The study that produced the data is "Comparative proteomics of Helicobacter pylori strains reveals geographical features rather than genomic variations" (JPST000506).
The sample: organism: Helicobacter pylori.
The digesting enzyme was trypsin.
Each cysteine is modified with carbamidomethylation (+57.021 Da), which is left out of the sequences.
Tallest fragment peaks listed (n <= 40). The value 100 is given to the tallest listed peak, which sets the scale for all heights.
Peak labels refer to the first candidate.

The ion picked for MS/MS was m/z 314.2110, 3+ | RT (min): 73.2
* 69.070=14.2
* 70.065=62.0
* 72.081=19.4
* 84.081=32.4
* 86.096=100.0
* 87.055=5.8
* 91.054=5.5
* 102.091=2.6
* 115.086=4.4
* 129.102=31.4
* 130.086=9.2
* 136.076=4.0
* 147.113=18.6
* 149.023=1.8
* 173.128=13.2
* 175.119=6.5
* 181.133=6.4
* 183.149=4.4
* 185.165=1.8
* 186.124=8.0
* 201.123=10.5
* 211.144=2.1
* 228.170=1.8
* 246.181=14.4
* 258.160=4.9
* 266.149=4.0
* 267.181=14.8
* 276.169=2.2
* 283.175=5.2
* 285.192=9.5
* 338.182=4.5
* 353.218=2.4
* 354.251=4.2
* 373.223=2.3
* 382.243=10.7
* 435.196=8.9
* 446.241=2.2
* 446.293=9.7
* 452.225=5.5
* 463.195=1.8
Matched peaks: 147.113 (y1), 246.181 (y2), 446.293 (y4), 186.124 (b2), 285.192 (b3), 382.243 (b4), 129.102 (y1-H2O), 130.086 (y1-NH3), 228.170 (y2-H2O), 267.181 (b3-H2O), 354.251 (a4), 173.128 (int LS-CO), 183.149 (int PL-CO), 201.123 (int LS), 211.144 (int PL), 70.065 (Imm-P), 72.081 (Imm-V), 84.081 (Imm-K-NH3), 86.096 (Imm-L/I)
Best candidate: GKVPLSLVK 50%; alternatively GKVPISLVK 50%
Mass alone cannot separate the I and L versions.